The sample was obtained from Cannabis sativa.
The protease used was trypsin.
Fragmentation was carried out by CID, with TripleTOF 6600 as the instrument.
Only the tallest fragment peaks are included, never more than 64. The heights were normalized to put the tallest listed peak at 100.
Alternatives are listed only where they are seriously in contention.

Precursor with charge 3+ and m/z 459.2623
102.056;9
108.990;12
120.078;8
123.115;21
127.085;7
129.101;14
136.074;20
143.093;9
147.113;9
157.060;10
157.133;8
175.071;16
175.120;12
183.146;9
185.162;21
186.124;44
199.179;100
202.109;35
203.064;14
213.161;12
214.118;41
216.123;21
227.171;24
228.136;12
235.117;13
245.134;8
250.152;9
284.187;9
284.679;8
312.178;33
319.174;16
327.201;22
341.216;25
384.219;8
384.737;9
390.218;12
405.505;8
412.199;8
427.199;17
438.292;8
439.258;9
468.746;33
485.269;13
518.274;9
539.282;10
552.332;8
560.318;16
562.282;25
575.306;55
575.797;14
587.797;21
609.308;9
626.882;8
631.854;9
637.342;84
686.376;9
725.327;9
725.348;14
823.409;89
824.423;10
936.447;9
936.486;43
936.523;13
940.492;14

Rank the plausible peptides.
IINVIGEPIDHR (confidence 99%)

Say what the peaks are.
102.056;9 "E immonium"
108.990;12 "none"
120.078;8 "none"
123.115;21 "none"
127.085;7 "none"
129.101;14 "none"
136.074;20 "none"
143.093;9 "none"
147.113;9 "none"
157.060;10 "none"
157.133;8 "none"
175.071;16 "none"
175.120;12 "y1+"
183.146;9 "none"
185.162;21 "internal VI-CO"
186.124;44 "internal NV-CO"
199.179;100 "a2+"
202.109;35 "none"
203.064;14 "none"
213.161;12 "internal VI"
214.118;41 "internal NV"
216.123;21 "none"
227.171;24 "b2+"
228.136;12 "none"
235.117;13 "none"
245.134;8 "none"
250.152;9 "none"
284.187;9 "none"
284.679;8 "none"
312.178;33 "y2+"
319.174;16 "y5++"
327.201;22 "internal INV"
341.216;25 "b3+"
384.219;8 "none"
384.737;9 "none"
390.218;12 "none"
405.505;8 "none"
412.199;8 "y7++"
427.199;17 "y3+"
438.292;8 "none"
439.258;9 "none"
468.746;33 "y8++"
485.269;13 "none"
518.274;9 "y9++"
539.282;10 "none"
552.332;8 "none"
560.318;16 "none"
562.282;25 "none"
575.306;55 "y10++"
575.797;14 "none"
587.797;21 "none"
609.308;9 "none"
626.882;8 "none"
631.854;9 "y11++"
637.342;84 "y5+"
686.376;9 "none"
725.327;9 "none"
725.348;14 "none"
823.409;89 "y7+"
824.423;10 "none"
936.447;9 "none"
936.486;43 "y8+"
936.523;13 "none"
940.492;14 "none"

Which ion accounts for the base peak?
The signal at m/z 199.179 corresponds to a2+, namely the first 2 residues (II), charge 1+, minus CO.